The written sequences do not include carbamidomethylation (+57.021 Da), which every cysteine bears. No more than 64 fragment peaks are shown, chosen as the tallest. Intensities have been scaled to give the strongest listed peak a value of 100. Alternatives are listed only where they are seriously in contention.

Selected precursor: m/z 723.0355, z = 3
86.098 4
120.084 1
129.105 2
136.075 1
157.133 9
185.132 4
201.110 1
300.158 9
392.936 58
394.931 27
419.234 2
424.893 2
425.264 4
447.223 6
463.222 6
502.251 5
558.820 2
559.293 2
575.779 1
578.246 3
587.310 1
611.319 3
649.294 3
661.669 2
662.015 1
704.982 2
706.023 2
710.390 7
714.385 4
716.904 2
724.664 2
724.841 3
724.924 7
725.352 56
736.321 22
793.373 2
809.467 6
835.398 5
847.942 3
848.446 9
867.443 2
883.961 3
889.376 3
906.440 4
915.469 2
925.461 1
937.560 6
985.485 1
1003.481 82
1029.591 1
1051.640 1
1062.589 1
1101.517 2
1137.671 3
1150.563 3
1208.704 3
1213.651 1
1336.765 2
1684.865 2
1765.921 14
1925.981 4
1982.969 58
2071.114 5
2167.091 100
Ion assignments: 425.264 y3+, 611.319 y5+, 710.390 y6+, 809.467 y7+, 937.560 y8+, 1137.671 y10+, 1208.704 y11+, 1336.765 y12+, 847.942 y15++, 1765.921 y16+, 1925.981 y17+, 1982.969 y18+, 185.132 b2+, 157.133 a2+, 2167.091 p+, 86.098 immonium L/I
Match: AIGCANEDQASLKVVADHIR 99%
Modifications: only the fixed ones; Chemical formula: C90H151N29O31S; Theoretical neutral mass: 2166.0852 Da; Precursor error: -0.2 ppm; Matched intensity: 39%; Backbone bonds with an ion: 12 of 19; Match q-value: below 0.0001; Observed mass: 2166.085 Da

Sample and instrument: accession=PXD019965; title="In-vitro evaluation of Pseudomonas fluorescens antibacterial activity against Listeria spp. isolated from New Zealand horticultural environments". Sample organism: Pseudomonas fluorescens. Sample conditions: material: cells; medium: BHI broth; time: 24 h growth; extract: whole-cell lysate, tryptic digest. Enzymatic digestion was performed using trypsin. Analysis was carried out on TripleTOF 6600.